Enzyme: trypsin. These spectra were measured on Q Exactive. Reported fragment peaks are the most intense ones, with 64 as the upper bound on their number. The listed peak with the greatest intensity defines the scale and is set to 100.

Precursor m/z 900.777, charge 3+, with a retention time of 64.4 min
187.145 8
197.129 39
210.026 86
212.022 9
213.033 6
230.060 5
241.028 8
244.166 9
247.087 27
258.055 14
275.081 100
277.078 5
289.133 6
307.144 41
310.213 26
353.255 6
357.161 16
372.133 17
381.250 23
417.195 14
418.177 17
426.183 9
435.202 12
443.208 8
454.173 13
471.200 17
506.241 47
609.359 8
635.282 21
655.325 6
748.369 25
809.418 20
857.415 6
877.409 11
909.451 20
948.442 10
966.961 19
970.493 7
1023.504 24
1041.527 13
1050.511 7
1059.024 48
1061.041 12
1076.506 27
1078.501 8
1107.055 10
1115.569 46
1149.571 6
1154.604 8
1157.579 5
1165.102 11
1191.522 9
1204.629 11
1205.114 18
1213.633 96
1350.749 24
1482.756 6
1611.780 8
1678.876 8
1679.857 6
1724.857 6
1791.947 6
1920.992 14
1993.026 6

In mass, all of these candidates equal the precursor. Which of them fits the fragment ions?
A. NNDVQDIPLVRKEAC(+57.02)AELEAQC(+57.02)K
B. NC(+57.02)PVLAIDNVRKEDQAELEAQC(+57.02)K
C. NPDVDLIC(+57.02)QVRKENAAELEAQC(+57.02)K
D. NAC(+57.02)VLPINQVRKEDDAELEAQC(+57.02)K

B, sequence NC(+57.02)PVLAIDNVRKEDQAELEAQC(+57.02)K.

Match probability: 99%
Peaks accounted for:
  197.129 internal-PV
  247.087 a2
  258.055 b2-17
  275.081 b2
  289.133 y2-18
  307.144 y2
  310.213 internal-PVL
  357.161 internal-C(+57.02)PV
  372.133 b3
  381.250 internal-PVLA
  417.195 y3-18
  418.177 y3-17
  435.202 y3
  443.208 a4
  454.173 b4-17
  471.200 b4
  506.241 y4
  609.359 internal-PVLAID
  635.282 y5
  655.325 b6
  748.369 y6
  809.418 y21^3+
  877.409 y7
  909.451 y15^2+
  948.442 y8
  966.961 y16^2+
  1023.504 y17^2+
  1050.511 y18-17^2+
  1059.024 y18^2+
  1076.506 y9
  1107.055 y19-17^2+
  1115.569 y19^2+
  1165.102 y20^2+
  1191.522 y10
  1204.629 y21-18^2+
  1205.114 y21-17^2+
  1213.633 y21^2+